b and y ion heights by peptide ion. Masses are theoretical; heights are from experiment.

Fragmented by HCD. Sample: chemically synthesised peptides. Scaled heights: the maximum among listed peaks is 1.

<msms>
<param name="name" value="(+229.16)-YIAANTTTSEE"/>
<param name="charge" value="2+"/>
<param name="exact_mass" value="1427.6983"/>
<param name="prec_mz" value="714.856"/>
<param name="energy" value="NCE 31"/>
<ions>
<Peak peak_mz="148.060" rel="0.33" ion="y1+"/>
<Peak peak_mz="277.103" rel="0.23" ion="y2+"/>
<Peak peak_mz="364.135" rel="0.26" ion="y3+"/>
<Peak peak_mz="393.234" rel="0.19" ion="b1+"/>
<Peak peak_mz="465.183" rel="0.11" ion="y4+"/>
<Peak peak_mz="577.355" rel="0.72" ion="b3+"/>
<Peak peak_mz="648.392" rel="0.84" ion="b4+"/>
<Peak peak_mz="762.435" rel="1.00" ion="b5+"/>
<Peak peak_mz="863.482" rel="0.79" ion="b6+"/>
<Peak peak_mz="964.530" rel="0.51" ion="b7+"/>
<Peak peak_mz="1065.578" rel="0.30" ion="b8+"/>
<Peak peak_mz="1152.610" rel="0.12" ion="b9+"/>
</ions>
</msms>

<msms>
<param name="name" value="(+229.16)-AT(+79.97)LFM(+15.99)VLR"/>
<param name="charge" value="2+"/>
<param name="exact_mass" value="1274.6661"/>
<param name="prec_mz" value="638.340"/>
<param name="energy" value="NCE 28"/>
<ions>
<Peak peak_mz="175.119" rel="0.63" ion="y1+"/>
<Peak peak_mz="288.203" rel="0.12" ion="y2+"/>
<Peak peak_mz="301.207" rel="0.24" ion="b1+"/>
<Peak peak_mz="387.271" rel="0.18" ion="y3+"/>
<Peak peak_mz="482.221" rel="0.80" ion="b2+"/>
<Peak peak_mz="534.307" rel="0.17" ion="y4+"/>
<Peak peak_mz="595.305" rel="0.15" ion="b3+"/>
<Peak peak_mz="681.375" rel="0.21" ion="y5+"/>
<Peak peak_mz="742.374" rel="0.26" ion="b4+"/>
<Peak peak_mz="794.459" rel="1.00" ion="y6+"/>
<Peak peak_mz="889.409" rel="0.15" ion="b5+"/>
<Peak peak_mz="988.478" rel="0.11" ion="b6+"/>
<Peak peak_mz="1101.562" rel="0.14" ion="b7+"/>
</ions>
</msms>

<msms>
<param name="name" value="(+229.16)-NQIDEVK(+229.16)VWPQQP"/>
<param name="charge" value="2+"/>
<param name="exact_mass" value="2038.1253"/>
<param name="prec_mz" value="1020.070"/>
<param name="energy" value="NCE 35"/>
<ions>
<Peak peak_mz="116.071" rel="0.05" ion="y1+"/>
<Peak peak_mz="244.129" rel="0.09" ion="y2+"/>
<Peak peak_mz="344.213" rel="0.22" ion="b1+"/>
<Peak peak_mz="372.188" rel="0.04" ion="y3+"/>
<Peak peak_mz="469.241" rel="0.23" ion="y4+"/>
<Peak peak_mz="472.272" rel="0.27" ion="b2+"/>
<Peak peak_mz="585.356" rel="0.14" ion="b3+"/>
<Peak peak_mz="643.379" rel="0.81" ion="b7++"/>
<Peak peak_mz="655.320" rel="0.10" ion="y5+"/>
<Peak peak_mz="692.914" rel="1.00" ion="b8++"/>
<Peak peak_mz="700.383" rel="0.42" ion="b4+"/>
<Peak peak_mz="785.953" rel="0.92" ion="b9++"/>
<Peak peak_mz="829.425" rel="0.25" ion="b5+"/>
<Peak peak_mz="834.480" rel="0.07" ion="b10++"/>
<Peak peak_mz="898.509" rel="0.40" ion="b11++"/>
<Peak peak_mz="928.494" rel="0.18" ion="b6+"/>
<Peak peak_mz="962.538" rel="0.22" ion="b12++"/>
<Peak peak_mz="1111.646" rel="0.04" ion="y7+"/>
<Peak peak_mz="1210.715" rel="0.03" ion="y8+"/>
<Peak peak_mz="1285.752" rel="0.28" ion="b7+"/>
<Peak peak_mz="1339.757" rel="0.02" ion="y9+"/>
<Peak peak_mz="1384.820" rel="0.22" ion="b8+"/>
<Peak peak_mz="1570.899" rel="0.10" ion="b9+"/>
</ions>
</msms>

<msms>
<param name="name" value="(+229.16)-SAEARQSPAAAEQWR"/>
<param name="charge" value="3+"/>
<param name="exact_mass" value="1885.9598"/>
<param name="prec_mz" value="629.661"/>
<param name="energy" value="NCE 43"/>
<ions>
<Peak peak_mz="175.119" rel="1.00" ion="y1+"/>
<Peak peak_mz="317.202" rel="0.18" ion="b1+"/>
<Peak peak_mz="345.172" rel="0.02" ion="y5++"/>
<Peak peak_mz="361.198" rel="0.17" ion="y2+"/>
<Peak peak_mz="372.714" rel="0.40" ion="b5++"/>
<Peak peak_mz="388.239" rel="0.32" ion="b2+"/>
<Peak peak_mz="436.743" rel="0.08" ion="b6++"/>
<Peak peak_mz="464.735" rel="0.07" ion="y8++"/>
<Peak peak_mz="480.259" rel="0.13" ion="b7++"/>
<Peak peak_mz="489.257" rel="0.39" ion="y3+"/>
<Peak peak_mz="517.282" rel="0.81" ion="b3+"/>
<Peak peak_mz="528.785" rel="0.03" ion="b8++"/>
<Peak peak_mz="564.304" rel="0.31" ion="b9++"/>
<Peak peak_mz="588.319" rel="0.32" ion="b4+"/>
<Peak peak_mz="599.823" rel="0.59" ion="b10++"/>
<Peak peak_mz="618.299" rel="0.14" ion="y4+"/>
<Peak peak_mz="635.341" rel="0.41" ion="b11++"/>
<Peak peak_mz="650.331" rel="0.02" ion="y11++"/>
<Peak peak_mz="685.850" rel="0.65" ion="y12++"/>
<Peak peak_mz="689.337" rel="0.26" ion="y5+"/>
<Peak peak_mz="699.862" rel="0.46" ion="b12++"/>
<Peak peak_mz="744.420" rel="0.08" ion="b5+"/>
<Peak peak_mz="760.374" rel="0.34" ion="y6+"/>
<Peak peak_mz="763.892" rel="0.22" ion="b13++"/>
<Peak peak_mz="785.890" rel="0.06" ion="y14++"/>
<Peak peak_mz="831.411" rel="0.27" ion="y7+"/>
<Peak peak_mz="856.931" rel="0.11" ion="b14++"/>
<Peak peak_mz="928.464" rel="0.55" ion="y8+"/>
<Peak peak_mz="1015.496" rel="0.21" ion="y9+"/>
<Peak peak_mz="1143.554" rel="0.12" ion="y10+"/>
<Peak peak_mz="1370.692" rel="0.03" ion="y12+"/>
<Peak peak_mz="1398.718" rel="0.03" ion="b12+"/>
</ions>
</msms>

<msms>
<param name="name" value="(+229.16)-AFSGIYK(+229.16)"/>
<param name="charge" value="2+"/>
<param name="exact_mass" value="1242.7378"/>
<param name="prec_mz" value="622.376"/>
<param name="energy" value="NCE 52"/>
<ions>
<Peak peak_mz="301.207" rel="1.00" ion="b1+"/>
<Peak peak_mz="376.276" rel="0.26" ion="y1+"/>
<Peak peak_mz="448.276" rel="0.28" ion="b2+"/>
<Peak peak_mz="535.308" rel="0.26" ion="b3+"/>
<Peak peak_mz="539.339" rel="0.16" ion="y2+"/>
<Peak peak_mz="592.329" rel="0.32" ion="b4+"/>
<Peak peak_mz="652.423" rel="0.01" ion="y3+"/>
<Peak peak_mz="705.413" rel="0.03" ion="b5+"/>
<Peak peak_mz="709.445" rel="0.02" ion="y4+"/>
<Peak peak_mz="796.477" rel="0.02" ion="y5+"/>
</ions>
</msms>

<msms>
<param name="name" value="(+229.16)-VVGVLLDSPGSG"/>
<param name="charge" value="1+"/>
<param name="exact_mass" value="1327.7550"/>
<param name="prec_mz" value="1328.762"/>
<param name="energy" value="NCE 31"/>
<ions>
<Peak peak_mz="317.146" rel="0.17" ion="y4+"/>
<Peak peak_mz="329.239" rel="0.44" ion="b1+"/>
<Peak peak_mz="404.178" rel="0.07" ion="y5+"/>
<Peak peak_mz="428.307" rel="0.41" ion="b2+"/>
<Peak peak_mz="485.328" rel="0.44" ion="b3+"/>
<Peak peak_mz="584.397" rel="0.90" ion="b4+"/>
<Peak peak_mz="632.289" rel="0.01" ion="y7+"/>
<Peak peak_mz="697.481" rel="0.83" ion="b5+"/>
<Peak peak_mz="745.373" rel="0.02" ion="y8+"/>
<Peak peak_mz="810.565" rel="0.35" ion="b6+"/>
<Peak peak_mz="925.592" rel="1.00" ion="b7+"/>
<Peak peak_mz="1000.531" rel="0.01" ion="y11+"/>
<Peak peak_mz="1012.624" rel="0.39" ion="b8+"/>
<Peak peak_mz="1109.677" rel="0.01" ion="b9+"/>
<Peak peak_mz="1166.698" rel="0.02" ion="b10+"/>
<Peak peak_mz="1253.730" rel="0.03" ion="b11+"/>
</ions>
</msms>

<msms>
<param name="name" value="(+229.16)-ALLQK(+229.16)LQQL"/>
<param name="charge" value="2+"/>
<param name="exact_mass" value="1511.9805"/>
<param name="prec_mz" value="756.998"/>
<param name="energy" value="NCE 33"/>
<ions>
<Peak peak_mz="260.160" rel="0.07" ion="y2+"/>
<Peak peak_mz="301.207" rel="0.45" ion="b1+"/>
<Peak peak_mz="388.219" rel="0.04" ion="y3+"/>
<Peak peak_mz="414.291" rel="0.40" ion="b2+"/>
<Peak peak_mz="501.303" rel="0.02" ion="y4+"/>
<Peak peak_mz="506.850" rel="0.38" ion="b5++"/>
<Peak peak_mz="527.375" rel="0.27" ion="b3+"/>
<Peak peak_mz="563.392" rel="0.46" ion="b6++"/>
<Peak peak_mz="627.421" rel="1.00" ion="b7++"/>
<Peak peak_mz="655.434" rel="0.14" ion="b4+"/>
<Peak peak_mz="691.450" rel="0.92" ion="b8++"/>
<Peak peak_mz="858.561" rel="0.11" ion="y5+"/>
<Peak peak_mz="986.620" rel="0.12" ion="y6+"/>
<Peak peak_mz="1012.692" rel="0.04" ion="b5+"/>
<Peak peak_mz="1099.704" rel="0.12" ion="y7+"/>
<Peak peak_mz="1125.776" rel="0.04" ion="b6+"/>
<Peak peak_mz="1212.788" rel="0.09" ion="y8+"/>
<Peak peak_mz="1253.835" rel="0.02" ion="b7+"/>
</ions>
</msms>

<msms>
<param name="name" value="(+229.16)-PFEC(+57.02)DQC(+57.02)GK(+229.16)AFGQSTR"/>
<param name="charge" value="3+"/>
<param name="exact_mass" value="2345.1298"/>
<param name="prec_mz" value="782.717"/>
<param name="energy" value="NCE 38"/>
<ions>
<Peak peak_mz="175.119" rel="0.83" ion="y1+"/>
<Peak peak_mz="276.167" rel="0.16" ion="y2+"/>
<Peak peak_mz="327.223" rel="0.03" ion="b1+"/>
<Peak peak_mz="363.199" rel="0.17" ion="y3+"/>
<Peak peak_mz="474.291" rel="0.34" ion="b2+"/>
<Peak peak_mz="491.257" rel="0.09" ion="y4+"/>
<Peak peak_mz="548.279" rel="0.33" ion="y5+"/>
<Peak peak_mz="562.325" rel="0.07" ion="y8++"/>
<Peak peak_mz="590.835" rel="0.16" ion="y9++"/>
<Peak peak_mz="603.334" rel="0.52" ion="b3+"/>
<Peak peak_mz="670.851" rel="0.16" ion="y10++"/>
<Peak peak_mz="695.347" rel="0.28" ion="y6+"/>
<Peak peak_mz="734.880" rel="1.00" ion="y11++"/>
<Peak peak_mz="763.365" rel="0.17" ion="b4+"/>
<Peak peak_mz="766.384" rel="0.38" ion="y7+"/>
<Peak peak_mz="790.884" rel="0.28" ion="b9++"/>
<Peak peak_mz="792.393" rel="0.09" ion="y12++"/>
<Peak peak_mz="826.402" rel="0.22" ion="b10++"/>
<Peak peak_mz="872.409" rel="0.21" ion="y13++"/>
<Peak peak_mz="878.392" rel="0.81" ion="b5+"/>
<Peak peak_mz="899.936" rel="0.12" ion="b11++"/>
<Peak peak_mz="928.447" rel="0.12" ion="b12++"/>
<Peak peak_mz="936.930" rel="0.14" ion="y14++"/>
<Peak peak_mz="992.477" rel="0.10" ion="b13++"/>
<Peak peak_mz="1006.450" rel="0.12" ion="b6+"/>
<Peak peak_mz="1010.464" rel="0.09" ion="y15++"/>
<Peak peak_mz="1035.993" rel="0.03" ion="b14++"/>
<Peak peak_mz="1086.516" rel="0.29" ion="b15++"/>
<Peak peak_mz="1123.642" rel="0.02" ion="y8+"/>
<Peak peak_mz="1166.481" rel="0.05" ion="b7+"/>
<Peak peak_mz="1180.664" rel="0.09" ion="y9+"/>
<Peak peak_mz="1223.502" rel="0.05" ion="b8+"/>
<Peak peak_mz="1340.694" rel="0.05" ion="y10+"/>
<Peak peak_mz="1468.753" rel="0.05" ion="y11+"/>
</ions>
</msms>

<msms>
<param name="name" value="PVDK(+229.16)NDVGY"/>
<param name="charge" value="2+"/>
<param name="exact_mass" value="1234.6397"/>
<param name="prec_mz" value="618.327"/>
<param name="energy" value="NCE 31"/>
<ions>
<Peak peak_mz="182.081" rel="0.06" ion="y1+"/>
<Peak peak_mz="197.128" rel="0.14" ion="b2+"/>
<Peak peak_mz="239.103" rel="0.07" ion="y2+"/>
<Peak peak_mz="312.155" rel="0.07" ion="b3+"/>
<Peak peak_mz="335.210" rel="0.10" ion="b4++"/>
<Peak peak_mz="392.232" rel="0.09" ion="b5++"/>
<Peak peak_mz="449.745" rel="1.00" ion="b6++"/>
<Peak peak_mz="499.279" rel="0.10" ion="b7++"/>
<Peak peak_mz="527.790" rel="0.06" ion="b8++"/>
<Peak peak_mz="669.413" rel="0.14" ion="b4+"/>
<Peak peak_mz="783.456" rel="0.06" ion="b5+"/>
<Peak peak_mz="898.483" rel="0.18" ion="b6+"/>
<Peak peak_mz="924.499" rel="0.06" ion="y6+"/>
<Peak peak_mz="997.552" rel="0.04" ion="b7+"/>
<Peak peak_mz="1039.526" rel="0.36" ion="y7+"/>
<Peak peak_mz="1054.573" rel="0.03" ion="b8+"/>
<Peak peak_mz="1138.594" rel="0.10" ion="y8+"/>
</ions>
</msms>

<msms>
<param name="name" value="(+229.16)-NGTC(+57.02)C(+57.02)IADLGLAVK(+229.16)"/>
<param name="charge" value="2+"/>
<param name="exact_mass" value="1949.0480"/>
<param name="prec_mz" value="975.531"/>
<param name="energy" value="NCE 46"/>
<ions>
<Peak peak_mz="344.213" rel="0.58" ion="b1+"/>
<Peak peak_mz="376.276" rel="1.00" ion="y1+"/>
<Peak peak_mz="401.235" rel="0.37" ion="b2+"/>
<Peak peak_mz="475.344" rel="0.23" ion="y2+"/>
<Peak peak_mz="502.282" rel="0.35" ion="b3+"/>
<Peak peak_mz="546.381" rel="0.21" ion="y3+"/>
<Peak peak_mz="659.465" rel="0.02" ion="y4+"/>
<Peak peak_mz="662.313" rel="0.35" ion="b4+"/>
<Peak peak_mz="716.487" rel="0.06" ion="y5+"/>
<Peak peak_mz="822.344" rel="0.47" ion="b5+"/>
<Peak peak_mz="829.571" rel="0.05" ion="y6+"/>
<Peak peak_mz="935.428" rel="0.14" ion="b6+"/>
<Peak peak_mz="1006.465" rel="0.08" ion="b7+"/>
<Peak peak_mz="1121.492" rel="0.42" ion="b8+"/>
<Peak peak_mz="1234.576" rel="0.04" ion="b9+"/>
<Peak peak_mz="1291.597" rel="0.05" ion="b10+"/>
<Peak peak_mz="1404.681" rel="0.02" ion="b11+"/>
</ions>
</msms>

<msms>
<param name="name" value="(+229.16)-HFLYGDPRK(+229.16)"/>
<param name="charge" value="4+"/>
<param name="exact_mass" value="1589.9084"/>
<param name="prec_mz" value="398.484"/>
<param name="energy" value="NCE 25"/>
<ions>
<Peak peak_mz="257.652" rel="0.03" ion="b2++"/>
<Peak peak_mz="314.194" rel="0.05" ion="b3++"/>
<Peak peak_mz="315.218" rel="1.00" ion="y3++"/>
<Peak peak_mz="367.229" rel="0.07" ion="b1+"/>
<Peak peak_mz="376.276" rel="0.04" ion="y1+"/>
<Peak peak_mz="395.726" rel="0.03" ion="b4++"/>
<Peak peak_mz="424.237" rel="0.02" ion="b5++"/>
<Peak peak_mz="481.750" rel="0.16" ion="b6++"/>
<Peak peak_mz="482.774" rel="0.04" ion="y6++"/>
<Peak peak_mz="514.298" rel="0.13" ion="b2+"/>
<Peak peak_mz="539.316" rel="0.01" ion="y7++"/>
<Peak peak_mz="627.382" rel="0.17" ion="b3+"/>
</ions>
</msms>

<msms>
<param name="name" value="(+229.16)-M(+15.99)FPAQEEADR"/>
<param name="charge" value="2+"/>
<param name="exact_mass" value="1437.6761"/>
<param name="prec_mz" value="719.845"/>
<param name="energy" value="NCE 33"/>
<ions>
<Peak peak_mz="175.119" rel="1.00" ion="y1+"/>
<Peak peak_mz="290.146" rel="0.04" ion="y2+"/>
<Peak peak_mz="361.183" rel="0.27" ion="y3+"/>
<Peak peak_mz="377.206" rel="0.26" ion="b1+"/>
<Peak peak_mz="458.212" rel="0.02" ion="y8++"/>
<Peak peak_mz="490.226" rel="0.22" ion="y4+"/>
<Peak peak_mz="524.274" rel="0.20" ion="b2+"/>
<Peak peak_mz="531.746" rel="0.02" ion="y9++"/>
<Peak peak_mz="619.268" rel="0.04" ion="y5+"/>
<Peak peak_mz="621.327" rel="0.01" ion="b3+"/>
<Peak peak_mz="692.364" rel="0.07" ion="b4+"/>
<Peak peak_mz="747.327" rel="0.03" ion="y6+"/>
<Peak peak_mz="818.364" rel="0.05" ion="y7+"/>
<Peak peak_mz="820.422" rel="0.05" ion="b5+"/>
<Peak peak_mz="915.417" rel="0.37" ion="y8+"/>
<Peak peak_mz="949.465" rel="0.04" ion="b6+"/>
<Peak peak_mz="1062.485" rel="0.18" ion="y9+"/>
<Peak peak_mz="1078.508" rel="0.05" ion="b7+"/>
<Peak peak_mz="1149.545" rel="0.01" ion="b8+"/>
<Peak peak_mz="1264.572" rel="0.06" ion="b9+"/>
</ions>
</msms>